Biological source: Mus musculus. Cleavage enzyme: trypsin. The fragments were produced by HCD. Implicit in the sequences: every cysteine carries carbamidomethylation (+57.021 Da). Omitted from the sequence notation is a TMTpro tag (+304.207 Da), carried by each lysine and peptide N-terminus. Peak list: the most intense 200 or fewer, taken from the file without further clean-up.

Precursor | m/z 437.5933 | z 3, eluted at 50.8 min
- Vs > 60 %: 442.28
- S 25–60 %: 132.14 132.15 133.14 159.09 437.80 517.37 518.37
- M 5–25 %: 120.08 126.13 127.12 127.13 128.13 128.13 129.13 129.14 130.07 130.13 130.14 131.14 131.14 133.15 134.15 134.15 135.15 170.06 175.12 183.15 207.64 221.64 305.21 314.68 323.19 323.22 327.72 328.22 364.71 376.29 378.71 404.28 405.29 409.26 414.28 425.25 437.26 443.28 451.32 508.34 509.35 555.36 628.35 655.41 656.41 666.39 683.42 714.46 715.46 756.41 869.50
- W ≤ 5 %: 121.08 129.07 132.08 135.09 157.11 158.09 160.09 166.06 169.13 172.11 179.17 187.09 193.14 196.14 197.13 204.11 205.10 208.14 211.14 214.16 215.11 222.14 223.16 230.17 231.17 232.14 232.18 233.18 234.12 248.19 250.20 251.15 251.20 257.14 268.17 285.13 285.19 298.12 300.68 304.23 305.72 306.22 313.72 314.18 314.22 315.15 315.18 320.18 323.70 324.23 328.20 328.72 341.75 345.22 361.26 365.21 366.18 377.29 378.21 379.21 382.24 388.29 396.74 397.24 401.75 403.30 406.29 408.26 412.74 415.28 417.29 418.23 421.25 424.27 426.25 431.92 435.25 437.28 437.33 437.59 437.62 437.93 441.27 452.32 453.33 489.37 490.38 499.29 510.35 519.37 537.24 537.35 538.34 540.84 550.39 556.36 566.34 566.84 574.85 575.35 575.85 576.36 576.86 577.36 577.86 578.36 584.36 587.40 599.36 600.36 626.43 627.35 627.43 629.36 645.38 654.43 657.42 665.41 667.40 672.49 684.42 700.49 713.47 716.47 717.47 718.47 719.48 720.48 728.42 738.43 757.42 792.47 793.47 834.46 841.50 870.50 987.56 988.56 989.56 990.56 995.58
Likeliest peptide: HWQIPLGR (99%)
Modified residues: only the fixed ones
Mass error: +0.1 ppm
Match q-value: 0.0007
Organism: Mus musculus
Neutral mass: 1309.758 Da
Stretches of unproven order: none
Peaks accounted for:
126.13 → reporter
127.12 → reporter
127.13 → reporter
128.13 → reporter
128.13 → reporter
129.13 → reporter
129.14 → reporter
130.13 → reporter
130.14 → reporter
131.14 → reporter
131.14 → reporter
132.14 → reporter
132.15 → reporter
133.14 → reporter
133.15 → reporter
134.15 → reporter
134.15 → reporter
135.15 → reporter
157.11 → y(1)-18
158.09 → y(1)-17
159.09 → W immonium
160.09 → W immonium+i
175.12 → y(1)
183.15 → IP-28 internal
211.14 → IP internal
215.11 → y(2)-17
221.64 → b(1)(2+)
222.14 → b(1)(2+)+i
232.14 → y(2)
268.17 → PLG internal
305.21 → whole tag
306.22 → whole tag+i
314.68 → b(2)(2+)
315.15 → WQ internal
315.18 → b(2)(2+)+i
324.23 → IPL internal
328.20 → y(3)-17
345.22 → y(3)
378.71 → b(3)(2+)
379.21 → b(3)(2+)+i
414.28 → a(1)
415.28 → a(1)+i
424.27 → y(4)-18
425.25 → y(4)-17
426.25 → y(4)-17+i
431.92 → precursor-17(3+)
435.25 → b(4)(2+)
437.59 → precursor(3+)
437.93 → precursor(3+)+i
442.28 → b(1)
443.28 → b(1)+i
538.34 → y(5)-17
555.36 → y(5)
556.36 → y(5)+i
600.36 → a(2)
628.35 → b(2)
629.36 → b(2)+i
666.39 → y(6)-17
667.40 → y(6)-17+i
683.42 → y(6)
684.42 → y(6)+i
728.42 → a(3)
756.41 → b(3)
757.42 → b(3)+i
841.50 → a(4)
869.50 → b(4)
870.50 → b(4)+i